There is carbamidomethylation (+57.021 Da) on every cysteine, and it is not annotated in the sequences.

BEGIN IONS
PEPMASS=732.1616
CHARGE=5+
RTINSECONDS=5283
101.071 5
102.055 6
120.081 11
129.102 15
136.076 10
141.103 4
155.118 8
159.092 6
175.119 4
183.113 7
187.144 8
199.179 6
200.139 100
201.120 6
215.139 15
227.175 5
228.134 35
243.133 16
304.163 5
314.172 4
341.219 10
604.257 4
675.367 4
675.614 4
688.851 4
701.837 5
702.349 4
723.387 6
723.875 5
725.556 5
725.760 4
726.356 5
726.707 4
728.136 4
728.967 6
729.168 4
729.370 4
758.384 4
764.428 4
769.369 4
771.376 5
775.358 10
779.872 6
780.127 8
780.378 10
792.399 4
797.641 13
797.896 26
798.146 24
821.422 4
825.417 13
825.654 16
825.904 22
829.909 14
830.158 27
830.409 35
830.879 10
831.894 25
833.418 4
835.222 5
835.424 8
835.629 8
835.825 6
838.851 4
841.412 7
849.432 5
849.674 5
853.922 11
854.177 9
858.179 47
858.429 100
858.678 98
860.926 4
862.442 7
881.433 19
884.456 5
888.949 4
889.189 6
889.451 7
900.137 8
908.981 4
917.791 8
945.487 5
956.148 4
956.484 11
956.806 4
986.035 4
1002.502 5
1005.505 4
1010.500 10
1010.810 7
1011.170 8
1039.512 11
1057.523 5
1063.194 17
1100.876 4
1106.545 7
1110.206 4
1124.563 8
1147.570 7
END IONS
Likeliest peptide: NILEASYDTKFEEINKVLFGREEGQQQGEER, 99%
Formula: C158H246N44O56 | Calculated mass: 3655.7754 Da | Cleavages seen: 16 of 30 | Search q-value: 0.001
Assigned peaks: 175.119 -> y1, 304.163 -> y2, 775.358 -> y13++, 831.894 -> y14++, 881.433 -> y15++, 945.487 -> y16++, 1002.502 -> y17++, 792.399 -> y20+++, 841.412 -> y21+++, 917.791 -> y23+++, 956.148 -> y24+++, 1010.500 -> y25+++, 1039.512 -> y26+++, 1063.194 -> y27+++, 228.134 -> b2, 341.219 -> b3, 1147.570 -> b20-H2O++, 200.139 -> a2, 314.172 -> int(LEA), 101.071 -> immonium Q, 102.055 -> immonium E, 120.081 -> immonium F, 136.076 -> immonium Y, 956.484 -> y24+++ 13C

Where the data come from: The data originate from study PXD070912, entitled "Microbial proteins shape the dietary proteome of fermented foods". Sample details: material: tempeh; extract: SDS lysate, S-Trap tryptic peptides. Enzymatic digestion was performed using trypsin. The spectra come from Orbitrap Exploris 480, and fragmentation was by HCD.